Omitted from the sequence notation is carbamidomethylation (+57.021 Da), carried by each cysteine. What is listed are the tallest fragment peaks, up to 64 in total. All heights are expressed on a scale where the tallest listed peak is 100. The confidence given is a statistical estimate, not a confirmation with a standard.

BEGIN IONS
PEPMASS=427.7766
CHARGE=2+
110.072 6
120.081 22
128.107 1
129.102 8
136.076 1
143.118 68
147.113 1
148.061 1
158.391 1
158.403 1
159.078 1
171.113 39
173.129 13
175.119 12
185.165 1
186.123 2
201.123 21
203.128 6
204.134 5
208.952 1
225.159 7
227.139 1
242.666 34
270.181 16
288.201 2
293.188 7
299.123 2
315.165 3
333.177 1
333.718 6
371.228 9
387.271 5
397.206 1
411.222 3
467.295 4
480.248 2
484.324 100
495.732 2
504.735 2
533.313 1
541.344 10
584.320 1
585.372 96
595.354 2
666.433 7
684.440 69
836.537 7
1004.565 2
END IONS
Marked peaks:
175.119,y(1) +R
288.201,y(2) +L
387.271,y(3) +V
484.324,y(4) +P
242.666,y(4)++
585.372,y(5) +T
293.188,y(5)++
684.440,y(6) +V
171.113,b(2) +GL
270.181,b(3) +V
371.228,b(4) +T
467.295,y(4)-NH3
666.433,y(6)-H2O
333.718,y(6)-H2O++
143.118,a(2)
173.129,int VT-CO
201.123,int VT
Candidates:
  GLVTPVLR: 99%
Mods: none
Formula: C39H71N11O10
Monoisotopic mass: 853.5385 Da
Error: +0.1 ppm
Bond coverage: 6 of 7
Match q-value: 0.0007
Protein match: Dihydrolipoyllysine-residue succinyltransferase component of 2-oxoglutarate dehydrogenase complex (sucB, P0AFG7)
Residues: 278-285
Precursor neutral mass: 853.539 Da
Order not shown by the fragments: G1-L2

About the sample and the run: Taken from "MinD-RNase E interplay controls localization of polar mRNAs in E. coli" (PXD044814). The origin of the sample is Escherichia coli. The sample: strain: chi1488 (minicell-producing); material: minicells (cell poles); extract: anti-GFP pull-down of MS2-GFP-bound RNA, on-bead tryptic digest. Proteolysis was carried out with trypsin. MS used: Q Exactive Plus. Multiply charged fragments may be listed at their singly charged m/z, since the data were charge-deconvoluted.